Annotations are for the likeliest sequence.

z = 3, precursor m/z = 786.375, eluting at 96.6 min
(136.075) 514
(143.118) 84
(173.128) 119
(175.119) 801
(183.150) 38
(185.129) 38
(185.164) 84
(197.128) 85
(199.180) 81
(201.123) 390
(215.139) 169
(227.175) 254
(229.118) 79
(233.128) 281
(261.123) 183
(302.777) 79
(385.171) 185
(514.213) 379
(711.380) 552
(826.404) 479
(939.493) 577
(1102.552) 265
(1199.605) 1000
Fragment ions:
y1 175.12
y5 711.38
y6 826.40
y7 939.49
y8 1102.55
y9 1199.61
b2 201.12
a2 173.13
int(EV) 229.12
int(PY-CO) 233.13
int(PY) 261.12
immonium Y 136.08
Call: LSNAEVTDAQEPYLDFFLER
P(correct): 90%
Modifications: none
Formula: C106H157N25O36
Intensity explained: 78%
Bonds covered: 7 of 19
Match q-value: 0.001
Measured neutral mass: 2356.103 Da

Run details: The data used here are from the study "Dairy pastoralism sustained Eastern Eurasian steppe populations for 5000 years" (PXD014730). Sample conditions: organism: Homo sapiens (ancient); material: dental calculus; extract: demineralized, SP3 protein extraction. Proteolytic enzyme: trypsin. Mass spectrometer: Q Exactive.